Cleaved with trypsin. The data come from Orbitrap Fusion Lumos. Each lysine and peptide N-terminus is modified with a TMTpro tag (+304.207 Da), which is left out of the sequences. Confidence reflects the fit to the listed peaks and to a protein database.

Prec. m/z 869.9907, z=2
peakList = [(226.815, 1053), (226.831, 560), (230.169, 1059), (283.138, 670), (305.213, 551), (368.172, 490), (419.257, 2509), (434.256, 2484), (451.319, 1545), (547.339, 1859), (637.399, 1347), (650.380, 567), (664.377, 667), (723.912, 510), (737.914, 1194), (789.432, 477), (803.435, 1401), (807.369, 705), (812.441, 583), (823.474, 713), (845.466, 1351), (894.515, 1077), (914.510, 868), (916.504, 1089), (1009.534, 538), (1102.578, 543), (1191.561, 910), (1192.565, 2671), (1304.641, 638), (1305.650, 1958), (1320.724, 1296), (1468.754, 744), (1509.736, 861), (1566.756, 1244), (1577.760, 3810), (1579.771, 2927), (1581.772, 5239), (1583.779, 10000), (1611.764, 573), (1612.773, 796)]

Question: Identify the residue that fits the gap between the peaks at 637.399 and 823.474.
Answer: That is a gap of 186.075, so it matches tryptophan (W) (residue mass 186.079).

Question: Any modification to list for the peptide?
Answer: None to report.

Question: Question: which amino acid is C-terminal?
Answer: K, lysine.

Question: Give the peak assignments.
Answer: y1 at 451.319; y2 at 637.399; y3 at 823.474; y4 at 894.515; y5 at 1009.534; y8 at 1320.724; b1 at 419.257; b5 at 845.466; b6 at 916.504; b7 at 1102.578; cleaved tag at 305.213

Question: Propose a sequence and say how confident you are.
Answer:
1) NPTIDAWWK (99%)

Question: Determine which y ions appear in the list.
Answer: y1, y2, y3, y4, y5 and y8.

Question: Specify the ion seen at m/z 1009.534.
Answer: The peak at m/z 1009.534 is the ion y5, which here means the last 5 residues (DAWWK), charge 1+.